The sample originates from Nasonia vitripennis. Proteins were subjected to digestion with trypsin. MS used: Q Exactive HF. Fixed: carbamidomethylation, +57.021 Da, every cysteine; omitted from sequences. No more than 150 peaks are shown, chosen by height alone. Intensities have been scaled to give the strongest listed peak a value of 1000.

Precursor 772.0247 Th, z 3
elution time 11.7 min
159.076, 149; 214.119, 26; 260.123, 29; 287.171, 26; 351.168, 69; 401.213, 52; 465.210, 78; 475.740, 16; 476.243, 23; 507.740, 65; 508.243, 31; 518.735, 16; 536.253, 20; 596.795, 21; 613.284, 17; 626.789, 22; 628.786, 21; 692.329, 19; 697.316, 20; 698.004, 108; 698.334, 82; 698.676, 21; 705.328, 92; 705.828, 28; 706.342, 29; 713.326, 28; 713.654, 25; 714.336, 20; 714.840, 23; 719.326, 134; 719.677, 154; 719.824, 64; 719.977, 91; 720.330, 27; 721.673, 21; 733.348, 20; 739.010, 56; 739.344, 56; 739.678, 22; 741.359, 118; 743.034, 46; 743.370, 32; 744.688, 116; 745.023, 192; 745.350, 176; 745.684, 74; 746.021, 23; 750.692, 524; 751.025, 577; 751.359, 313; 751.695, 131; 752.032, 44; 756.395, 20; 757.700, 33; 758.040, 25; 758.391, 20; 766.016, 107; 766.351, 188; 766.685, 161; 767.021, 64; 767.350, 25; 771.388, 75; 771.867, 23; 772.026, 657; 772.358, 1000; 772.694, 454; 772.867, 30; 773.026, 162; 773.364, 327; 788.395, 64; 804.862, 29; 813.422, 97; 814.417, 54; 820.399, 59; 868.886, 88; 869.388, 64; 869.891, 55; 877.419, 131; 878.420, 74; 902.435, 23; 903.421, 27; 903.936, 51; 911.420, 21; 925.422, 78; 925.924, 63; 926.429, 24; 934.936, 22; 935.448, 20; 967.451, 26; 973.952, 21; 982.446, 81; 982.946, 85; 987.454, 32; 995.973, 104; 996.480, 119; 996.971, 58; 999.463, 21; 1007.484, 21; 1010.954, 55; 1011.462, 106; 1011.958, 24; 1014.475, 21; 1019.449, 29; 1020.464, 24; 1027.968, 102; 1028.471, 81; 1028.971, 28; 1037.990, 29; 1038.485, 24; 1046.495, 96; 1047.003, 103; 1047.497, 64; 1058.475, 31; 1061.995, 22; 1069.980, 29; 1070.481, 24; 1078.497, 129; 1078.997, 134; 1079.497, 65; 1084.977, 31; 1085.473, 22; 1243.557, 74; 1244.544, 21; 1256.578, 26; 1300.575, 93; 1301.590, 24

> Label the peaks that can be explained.
351.168,y3 +GM(ox)K
465.210,y4 +N
706.342,y6 +QI
820.399,y7 +N
877.419,y8 +G
1014.475,y9 +H
507.740,y9^2
536.253,y10^2 +G
1256.578,y12 +GQ
628.786,y12^2
934.936,y17^2
999.463,y18^2 +E
1027.968,y19^2 +G
1078.497,y20^2 +T
159.076,b2 +SA
260.123,b3 +T
1058.475,b10
1243.557,b12 +GQ
1300.575,b13 +G
719.326,b14^2 +H
804.862,b16^2 +GN
868.886,b17^2 +Q
925.422,b18^2 +I
982.446,b19^2 +N
1010.954,b20^2 +G
287.171,y3-CH4SO
401.213,y4-CH4SO
756.395,y7-CH4SO
813.422,y8-CH4SO
475.740,y9-CH4SO^2
596.795,y12-CH4SO^2
995.973,y19-CH4SO^2
1019.449,y19-NH3^2
1046.495,y20-CH4SO^2
1069.980,y20-NH3^2
613.284,b12-H2O^2
973.952,b19-NH3^2
750.692,p-CH4SO^3
766.016,p-H2O^3
766.351,p-NH3^3
508.243,y9^2+i
719.824,b14^2+i
720.330,b14^2+2i
751.025,p-CH4SO^3+i
751.359,p-CH4SO^3+2i
751.695,p-CH4SO^3+3i
766.685,p-NH3^3+i
767.021,p-NH3^3+2i
767.350,p-NH3^3+3i
869.388,b17^2+i
869.891,b17^2+2i
878.420,y8+i
925.924,b18^2+i
926.429,b18^2+2i
982.946,b19^2+i
996.480,y19-CH4SO^2+i
1011.462,b20^2+i
1011.958,b20^2+2i
1028.471,y19^2+i
1028.971,y19^2+2i
1047.003,y20-CH4SO^2+i
1047.497,y20-CH4SO^2+2i
1070.481,y20-NH3^2+i
1078.997,y20^2+i
1079.497,y20^2+2i

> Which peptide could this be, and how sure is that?
SATGENDRVQGQGHGNQINGM(ox)K
Est. probability: 99%